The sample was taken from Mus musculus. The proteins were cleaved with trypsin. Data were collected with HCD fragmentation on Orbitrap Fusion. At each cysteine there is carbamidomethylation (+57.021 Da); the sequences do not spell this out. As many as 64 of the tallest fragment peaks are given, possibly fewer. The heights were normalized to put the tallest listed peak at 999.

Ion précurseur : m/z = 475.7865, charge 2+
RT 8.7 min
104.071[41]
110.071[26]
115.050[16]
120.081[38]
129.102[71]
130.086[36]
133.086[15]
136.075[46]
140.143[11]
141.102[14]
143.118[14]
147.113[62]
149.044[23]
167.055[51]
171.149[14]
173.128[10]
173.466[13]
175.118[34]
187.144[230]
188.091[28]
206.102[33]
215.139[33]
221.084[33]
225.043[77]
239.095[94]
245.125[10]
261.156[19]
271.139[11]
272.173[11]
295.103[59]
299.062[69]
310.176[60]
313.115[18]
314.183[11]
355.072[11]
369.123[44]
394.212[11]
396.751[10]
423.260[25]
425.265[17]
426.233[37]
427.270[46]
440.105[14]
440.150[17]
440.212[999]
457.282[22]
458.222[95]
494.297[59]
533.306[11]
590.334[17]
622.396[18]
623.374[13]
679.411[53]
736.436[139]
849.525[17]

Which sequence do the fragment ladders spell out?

The precursor has m/z 475.7865 and charge 2+, which gives a neutral mass of 949.558 Da.

Here is the y series, read from the C-terminus and starting from water plus a proton (19.018):
y1 147.113: +128.095 = K
y2 310.176: +163.063 = Y
y3 423.260: +113.084 = L/I
y4 494.297: +71.037 = A
y? 736.436: +242.139 = perhaps E + L/I, or K + N (order unknown)
y? 849.525: +113.089 = L/I
From the end of the y ladder to the whole peptide (MH+): 101.04 = T

The b ladder begins at 1.007 (a proton) and is read from the N-terminus:
b2 215.139: +214.132 = perhaps L/I + T (order unknown)
b? 457.282: +242.143 = perhaps E + L/I, or K + N (order unknown)

From these steps alone: TL[242.143 Da]ALYK. Any L could be I.

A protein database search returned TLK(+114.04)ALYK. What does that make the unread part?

The gap of 242.143 is K(+114.04), calculated 242.138.
Total: 949.560 Da calculated, 949.558 Da from the precursor.

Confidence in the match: high
Peak identities:
m/z 129.102: y1-H2O
m/z 130.086: y1-NH3
m/z 136.075: Imm-Y
m/z 147.113: y1
m/z 187.144: a2
m/z 215.139: b2
m/z 310.176: y2
m/z 423.260: y3
m/z 425.265: y6(2+)
m/z 427.270: int. LK(+114.04)A
m/z 457.282: b3
m/z 494.297: y4
m/z 590.334: int. K(+114.04)ALY
m/z 736.436: y5
m/z 849.525: y6